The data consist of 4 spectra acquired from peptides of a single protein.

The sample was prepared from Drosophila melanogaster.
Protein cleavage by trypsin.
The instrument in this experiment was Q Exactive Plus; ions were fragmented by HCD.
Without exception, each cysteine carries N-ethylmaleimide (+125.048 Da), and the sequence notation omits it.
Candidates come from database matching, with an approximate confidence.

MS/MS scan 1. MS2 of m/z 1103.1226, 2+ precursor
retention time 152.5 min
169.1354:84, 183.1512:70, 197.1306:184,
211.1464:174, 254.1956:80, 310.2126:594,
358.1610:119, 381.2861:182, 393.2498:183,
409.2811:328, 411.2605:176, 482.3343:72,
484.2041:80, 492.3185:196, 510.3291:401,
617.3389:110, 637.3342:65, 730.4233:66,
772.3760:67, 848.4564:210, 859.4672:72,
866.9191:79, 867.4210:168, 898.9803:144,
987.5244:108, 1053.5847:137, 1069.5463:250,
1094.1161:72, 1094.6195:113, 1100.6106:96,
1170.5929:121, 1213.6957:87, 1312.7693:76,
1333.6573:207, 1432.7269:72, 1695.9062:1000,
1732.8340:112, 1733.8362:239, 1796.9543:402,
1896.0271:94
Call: VPLVTPNGDVLLQELSFEVK(+8)
Reliability: 99%
Ion assignments:
169.1354 → a2+
183.1512 → PL-CO internal
197.1306 → b2+
211.1464 → PL internal
254.1956 → y2+
310.2126 → b3+
381.2861 → a4+
409.2811 → b4+
411.2605 → PLVT internal
482.3343 → a5+
492.3185 → b5-H2O+
510.3291 → b5+
617.3389 → y5+
730.4233 → y6+
848.4564 → y15++
859.4672 → y7+
898.9803 → y16++
987.5244 → y8+
1053.5847 → y19++
1094.1161 → precursor-H2O++
1094.6195 → precursor-H2O++ isotope
1100.6106 → y9+
1213.6957 → y10+
1312.7693 → y11+
1695.9062 → y15+
1796.9543 → y16+
1896.0271 → y17+

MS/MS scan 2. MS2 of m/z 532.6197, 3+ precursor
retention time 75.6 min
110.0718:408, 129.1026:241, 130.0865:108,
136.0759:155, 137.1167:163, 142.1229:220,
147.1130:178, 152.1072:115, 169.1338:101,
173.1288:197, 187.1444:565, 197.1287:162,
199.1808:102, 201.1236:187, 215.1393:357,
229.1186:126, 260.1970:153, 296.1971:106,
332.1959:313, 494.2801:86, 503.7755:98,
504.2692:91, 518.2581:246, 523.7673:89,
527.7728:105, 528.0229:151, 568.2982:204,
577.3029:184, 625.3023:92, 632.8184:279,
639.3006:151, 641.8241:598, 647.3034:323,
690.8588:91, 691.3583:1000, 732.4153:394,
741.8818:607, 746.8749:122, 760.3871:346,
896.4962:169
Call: LTVEEQK(+8)LEGEFR(+10)
Reliability: 99%
Ion assignments:
173.1288 → TV-CO internal
187.1444 → a2+
197.1287 → b2-H2O+
201.1236 → TV internal
215.1393 → b2+
229.1186 → VE internal
296.1971 → b3-H2O+
332.1959 → y2+
503.7755 → y8-H2O++
504.2692 → y8-NH3++
518.2581 → y4+
577.3029 → y9++
641.8241 → y10++
647.3034 → y5+
691.3583 → y11++
741.8818 → y12++
760.3871 → y6+
896.4962 → y7+

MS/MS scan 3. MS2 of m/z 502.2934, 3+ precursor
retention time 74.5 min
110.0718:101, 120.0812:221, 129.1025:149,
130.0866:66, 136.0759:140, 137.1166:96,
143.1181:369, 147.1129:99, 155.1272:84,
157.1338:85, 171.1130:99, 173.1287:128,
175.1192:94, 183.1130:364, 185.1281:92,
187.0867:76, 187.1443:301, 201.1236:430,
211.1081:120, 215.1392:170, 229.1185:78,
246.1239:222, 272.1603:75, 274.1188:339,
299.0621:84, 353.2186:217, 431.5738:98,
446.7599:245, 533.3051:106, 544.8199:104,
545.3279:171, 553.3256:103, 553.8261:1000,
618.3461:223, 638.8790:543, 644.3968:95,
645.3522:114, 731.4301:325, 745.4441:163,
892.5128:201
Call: EVGITLFTVSHR(+10)K(+8)
Reliability: 99%
Ion assignments:
110.0718 → immonium H
120.0812 → immonium F
137.1166 → y1-H2O+
143.1181 → GI-CO internal
155.1272 → y1+
171.1130 → GI internal
187.1443 → IT-CO internal
201.1236 → a2+
211.1081 → b2-H2O+
215.1392 → IT internal
229.1185 → b2+
272.1603 → GIT internal
446.7599 → y7++
544.8199 → y9-H2O++
545.3279 → y4+
553.8261 → y9++
638.8790 → y11++
644.3968 → y5+
745.4441 → y6+
892.5128 → y7+

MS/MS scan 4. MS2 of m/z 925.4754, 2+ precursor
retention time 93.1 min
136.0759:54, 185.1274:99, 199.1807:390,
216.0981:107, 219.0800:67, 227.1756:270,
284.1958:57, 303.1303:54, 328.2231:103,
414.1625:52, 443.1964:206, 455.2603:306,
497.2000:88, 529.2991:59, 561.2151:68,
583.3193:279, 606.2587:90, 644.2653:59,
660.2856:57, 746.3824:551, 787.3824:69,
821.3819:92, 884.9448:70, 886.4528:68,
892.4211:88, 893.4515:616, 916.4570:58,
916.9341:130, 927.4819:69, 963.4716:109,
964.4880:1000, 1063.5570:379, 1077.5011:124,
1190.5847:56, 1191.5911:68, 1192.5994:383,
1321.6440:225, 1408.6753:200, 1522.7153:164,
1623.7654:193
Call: LITNSEEVAFYQGNVR(+10)
Reliability: 99%
Ion assignments:
136.0759 → immonium Y
185.1274 → y1+
199.1807 → a2+
216.0981 → TN internal
227.1756 → b2+
284.1958 → y2+
303.1303 → TNS internal
328.2231 → b3+
455.2603 → y4+
529.2991 → b5+
583.3193 → y5+
746.3824 → y6+
787.3824 → b7+
886.4528 → b8+
893.4515 → y7+
916.4570 → precursor-H2O++
964.4880 → y8+
1063.5570 → y9+
1192.5994 → y10+
1321.6440 → y11+
1408.6753 → y12+
1522.7153 → y13+
1623.7654 → y14+

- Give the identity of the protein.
  ATP-binding cassette sub-family D member 3 (Abcd3, Q9VWC8).

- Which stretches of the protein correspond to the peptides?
  LTVEEQKLEGEFR (258-270), LITNSEEVAFYQGNVR (276-291), VPLVTPNGDVLLQELSFEVK (451-470), EVGITLFTVSHRK (621-633).

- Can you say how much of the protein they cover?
  9% (62 of 665 residues).